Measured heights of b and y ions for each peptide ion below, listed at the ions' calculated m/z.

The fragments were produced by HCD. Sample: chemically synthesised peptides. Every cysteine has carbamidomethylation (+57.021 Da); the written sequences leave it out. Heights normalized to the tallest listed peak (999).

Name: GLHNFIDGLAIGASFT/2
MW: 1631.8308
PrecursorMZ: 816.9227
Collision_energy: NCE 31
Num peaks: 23
120.07 110 y(1)+
171.11 100 b(2)+
267.13 519 y(2)+
308.17 100 b(3)+
354.17 100 y(3)+
422.21 120 b(4)+
482.22 90 y(5)+
484.25 140 b(9)++
519.77 310 b(10)++
569.28 220 b(5)+
576.31 40 b(11)++
595.31 140 y(6)+
604.82 40 b(12)++
666.35 80 y(7)+
682.37 220 b(6)+
797.39 160 b(7)+
854.42 190 b(8)+
967.50 410 b(9)+
1038.54 999 b(10)+
1151.62 300 b(11)+
1208.64 90 b(12)+
1279.68 150 b(13)+
1366.71 70 b(14)+

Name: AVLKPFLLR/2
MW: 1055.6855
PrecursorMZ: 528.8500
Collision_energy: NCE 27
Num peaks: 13
171.11 210 b(2)+
175.12 70 y(1)+
284.20 220 b(3)+
323.21 30 y(5)++
387.26 140 y(6)++
412.29 10 b(4)+
443.80 140 y(7)++
493.33 50 y(8)++
548.36 20 y(4)+
645.41 999 y(5)+
773.50 120 y(6)+
882.58 10 b(8)+
886.59 160 y(7)+

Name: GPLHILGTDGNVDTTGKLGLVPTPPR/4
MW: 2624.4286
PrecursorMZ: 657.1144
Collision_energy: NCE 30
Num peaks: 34
185.12 10 y(3)++
284.17 370 y(5)++
333.70 10 y(6)++
369.22 280 y(3)+
405.22 60 b(4)+
452.75 10 b(9)++
470.27 80 y(4)+
518.31 110 b(5)+
538.28 80 b(11)++
567.32 999 y(5)+
567.85 30 y(11)++
587.81 60 b(12)++
616.33 40 b(19)+++
618.38 40 y(12)++
631.39 140 b(6)+
645.33 10 b(13)++
666.39 70 y(6)+
668.90 130 y(13)++
688.41 30 b(7)+
726.41 340 y(14)++
775.95 50 y(15)++
779.48 20 y(7)+
789.46 40 b(8)+
836.50 120 y(8)+
838.93 10 b(17)++
895.48 10 b(18)++
904.49 40 b(9)+
923.99 110 b(19)++
949.58 110 y(9)+
961.51 60 b(10)+
980.53 130 b(20)++
1030.06 30 b(21)++
1075.55 150 b(11)+
1174.62 30 b(12)+

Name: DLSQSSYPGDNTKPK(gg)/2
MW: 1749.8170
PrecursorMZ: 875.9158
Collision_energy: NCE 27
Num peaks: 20
229.12 70 b(2)+
261.16 10 y(1)+
316.15 30 b(3)+
358.21 260 y(2)+
444.21 40 b(4)+
485.75 30 y(8)++
486.30 40 y(3)+
531.24 60 b(5)+
587.35 20 y(4)+
618.27 30 b(6)+
701.39 40 y(5)+
718.34 30 y(12)++
761.86 50 y(13)++
781.34 40 b(7)+
816.42 20 y(6)+
873.44 40 y(7)+
970.50 999 y(8)+
1133.56 150 y(9)+
1220.59 130 y(10)+
1307.62 150 y(11)+

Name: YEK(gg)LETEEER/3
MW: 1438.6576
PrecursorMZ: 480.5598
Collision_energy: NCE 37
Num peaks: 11
175.12 549 y(1)+
268.13 40 b(3)++
293.11 320 b(2)+
304.16 809 y(2)+
433.20 699 y(3)+
535.25 340 b(3)+
562.25 769 y(4)+
648.34 70 b(4)+
663.29 999 y(5)+
792.34 450 y(6)+
905.42 290 y(7)+